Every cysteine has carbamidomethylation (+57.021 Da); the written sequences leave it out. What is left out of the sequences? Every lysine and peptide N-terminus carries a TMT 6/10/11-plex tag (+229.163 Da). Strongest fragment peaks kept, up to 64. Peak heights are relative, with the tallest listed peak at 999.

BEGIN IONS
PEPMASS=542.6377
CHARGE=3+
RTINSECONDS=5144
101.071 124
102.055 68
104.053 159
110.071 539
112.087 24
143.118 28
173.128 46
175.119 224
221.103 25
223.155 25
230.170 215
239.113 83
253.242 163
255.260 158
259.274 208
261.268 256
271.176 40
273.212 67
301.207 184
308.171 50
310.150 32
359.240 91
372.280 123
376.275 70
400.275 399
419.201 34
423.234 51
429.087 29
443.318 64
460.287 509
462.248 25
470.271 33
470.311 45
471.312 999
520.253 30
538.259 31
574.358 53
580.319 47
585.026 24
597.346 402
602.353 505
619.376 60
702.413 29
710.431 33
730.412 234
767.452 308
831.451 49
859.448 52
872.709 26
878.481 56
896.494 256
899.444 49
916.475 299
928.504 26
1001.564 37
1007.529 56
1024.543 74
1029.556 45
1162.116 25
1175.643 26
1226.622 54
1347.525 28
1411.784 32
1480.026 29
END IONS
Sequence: AVAMQEGLHTAIR, probability 0.99
Molecular formula: C67[13C]4H121N20[15N]O20S
Error: -0.6 ppm
Matched intensity: 82%
Bond coverage: 11 of 12
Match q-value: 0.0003
Species: Mytilus galloprovincialis
Order not fixed by the main ion series: A11-I12
Marked peaks: [(101.07, "Imm-Q"), (102.06, "Imm-E"), (104.05, "Imm-M"), (110.07, "Imm-H"), (112.09, "Imm-R-NH3"), (175.12, "y1"), (221.10, "int. HT-H2O"), (230.17, "whole tag"), (239.11, "int. HT"), (271.18, "y2-NH3"), (273.21, "a1"), (301.21, "b1"), (308.17, "int. GLH"), (310.15, "int. HTA"), (359.24, "y3"), (372.28, "a2"), (400.28, "b2"), (423.23, "int. LHTA"), (443.32, "a3"), (460.29, "y4"), (471.31, "b3"), (574.36, "a4"), (580.32, "y5-NH3"), (597.35, "y5"), (602.35, "b4"), (702.41, "a5"), (710.43, "y6"), (730.41, "b5"), (767.45, "y7"), (859.45, "b6"), (878.48, "y8-H2O"), (896.49, "y8"), (899.44, "b7-NH3"), (916.48, "b7"), (1001.56, "a8"), (1007.53, "y9-NH3"), (1024.54, "y9"), (1029.56, "b8"), (1226.62, "y11")]

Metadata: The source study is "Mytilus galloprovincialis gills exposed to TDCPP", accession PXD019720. Biological source: Mytilus galloprovincialis. Sample conditions: run type: fraction series; material: gills; mixed conditions: control, solvent control (acetone) and TDCPP 10 µg/L at 7 and 28 days; extract: high pH reversed-phase peptide fraction; fraction: fraction 5. Proteolytic enzyme: trypsin. MS/MS acquired on LTQ Orbitrap Elite.